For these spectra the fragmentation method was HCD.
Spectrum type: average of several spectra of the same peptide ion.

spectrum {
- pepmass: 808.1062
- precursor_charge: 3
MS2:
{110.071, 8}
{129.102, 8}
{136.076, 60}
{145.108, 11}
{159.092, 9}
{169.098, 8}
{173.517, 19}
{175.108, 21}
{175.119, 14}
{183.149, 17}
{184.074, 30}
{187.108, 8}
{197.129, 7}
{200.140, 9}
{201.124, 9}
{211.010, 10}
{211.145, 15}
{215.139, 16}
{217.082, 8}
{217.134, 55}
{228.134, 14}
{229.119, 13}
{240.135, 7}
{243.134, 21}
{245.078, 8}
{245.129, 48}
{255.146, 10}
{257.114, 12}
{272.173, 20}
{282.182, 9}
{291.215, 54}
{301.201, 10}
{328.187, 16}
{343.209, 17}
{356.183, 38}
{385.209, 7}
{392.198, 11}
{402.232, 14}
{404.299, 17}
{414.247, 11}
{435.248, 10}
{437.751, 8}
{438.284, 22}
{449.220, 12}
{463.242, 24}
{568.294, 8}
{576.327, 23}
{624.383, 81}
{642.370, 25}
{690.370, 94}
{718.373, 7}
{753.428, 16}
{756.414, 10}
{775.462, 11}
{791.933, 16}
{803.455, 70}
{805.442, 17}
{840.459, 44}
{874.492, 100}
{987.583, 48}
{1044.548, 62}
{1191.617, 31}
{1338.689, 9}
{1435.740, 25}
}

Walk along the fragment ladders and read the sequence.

The 3+ precursor at m/z 808.1062 corresponds to a neutral mass of 2421.297 Da.

Starting from water plus a proton (19.018), the y series reads from the C-terminus:
y1 175.119: +156.101 = R
y2 272.173: +97.054 = P
y3 343.209: +71.036 = A
y4 414.247: +71.038 = A
y6 624.383: +210.136 = a gap, perhaps L/I + P
y7 753.428: +129.045 = E
y8 840.459: +87.031 = S
y10 1044.548: +204.089 = a gap, perhaps F + G
y11 1191.617: +147.069 = F
y12 1338.689: +147.072 = F
End of the y ladder to MH+: 1083.62 = an open gap

For the b series, read from the N-terminus and start from a proton (1.007):
b(n) 463.242: +462.235 = an open gap
b(n) 576.327: +113.085 = L/I
b(n) 690.370: +114.043 = N
b(n) 803.455: +113.085 = L/I
b(n) 874.492: +71.037 = A
b(n) 987.583: +113.091 = L/I

Given the precursor mass, the b ion at 987.583 and the y ion at 1338.689 break bonds that are 97.04 apart: P

From these steps alone: {462.235}LNLALPFF{204.089}SE{210.136}AAPR. Any L could be I.

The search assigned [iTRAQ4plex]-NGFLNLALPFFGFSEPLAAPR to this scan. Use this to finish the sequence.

462.235 Da is [iTRAQ4plex]-NGF, whose residues add up to 462.235.
204.089 Da is GF, whose residues add up to 204.090.
210.136 Da is PL, whose residues add up to 210.137.
The peptide's calculated mass is 2421.297 Da.

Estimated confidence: very strong
Peaks accounted for: intact tag = 145.108, internal AP = 169.098, y1 = 175.119, internal LP-CO = 183.149, internal LN-CO = 200.140, internal LP = 211.145, internal SE = 217.082, internal PF-CO = 217.134, internal LN = 228.134, internal AAP = 240.135, internal PF = 245.129, y2-NH3 = 255.146, y2 = 272.173, internal ALP = 282.182, y3 = 343.209, internal PFF = 392.198, y4 = 414.247, a3 = 435.248, internal PFFG = 449.220, b3 = 463.242, b4 = 576.327, y6 = 624.383, b5 = 690.370, y13(2+) = 718.373, y7 = 753.428, a6 = 775.462, b6 = 803.455, y8 = 840.459, b7 = 874.492, b8 = 987.583, y10 = 1044.548, y11 = 1191.617, y12 = 1338.689